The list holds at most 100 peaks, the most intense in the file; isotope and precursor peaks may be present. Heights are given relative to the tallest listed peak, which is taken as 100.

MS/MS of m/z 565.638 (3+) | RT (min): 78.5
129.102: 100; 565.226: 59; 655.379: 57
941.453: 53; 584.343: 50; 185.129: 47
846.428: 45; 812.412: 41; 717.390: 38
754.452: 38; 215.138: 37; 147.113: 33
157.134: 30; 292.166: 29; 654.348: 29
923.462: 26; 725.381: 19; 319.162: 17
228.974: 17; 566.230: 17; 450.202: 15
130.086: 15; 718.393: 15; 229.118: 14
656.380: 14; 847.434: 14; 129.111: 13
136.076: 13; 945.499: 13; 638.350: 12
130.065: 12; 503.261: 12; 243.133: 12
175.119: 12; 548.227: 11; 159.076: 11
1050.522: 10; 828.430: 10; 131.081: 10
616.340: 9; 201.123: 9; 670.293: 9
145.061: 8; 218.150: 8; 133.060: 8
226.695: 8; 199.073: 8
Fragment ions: y_1 at 147.113, y_5 at 654.348, y_6 at 725.381, y_7 at 812.412, y_8 at 941.453, b_5 at 584.343, b_6 at 655.379, b_7 at 754.452, y_1-H2O at 129.102, y_1-NH3 at 130.086, y_5-NH3^2 at 319.162, y_8-H2O at 923.462, b_6-NH3 at 638.350, internal-SA-CO at 131.081, internal-SA at 159.076, internal-VE-CO at 201.123, internal-VE at 229.118, internal-YK at 292.166, imm. Y at 136.076, b_6+i at 656.380
Assignment: KLVQDAVESASEYKK (99%)
Molecular formula: C74H123N19O26
Monoisotopic mass: 1693.8887 Da
Backbone bonds with an ion: 7 of 14
Neutral mass: 1693.892 Da
Order taken from the database: K1-D5, S11-K14
Probably mixed in: IAVETIEQAR, charge 2, m/z 565.32; its peaks: y_1 at 175.119, b_2 at 185.129, y_4 at 503.261, y_5 at 616.340, y_6 at 717.390, y_7 at 846.428, y_8 at 945.499

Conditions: Sample organism: Caenorhabditis elegans. Sample conditions: material: whole animals, neuronal proteins labelled by TurboID; genotype: pkc-1(nj3) loss of function; pan-neuronal TurboID; time: young adult; extract: streptavidin-enriched proteins, total peptides. Digestion enzyme: trypsin. Which instrument and fragmentation? Q Exactive HF and HCD.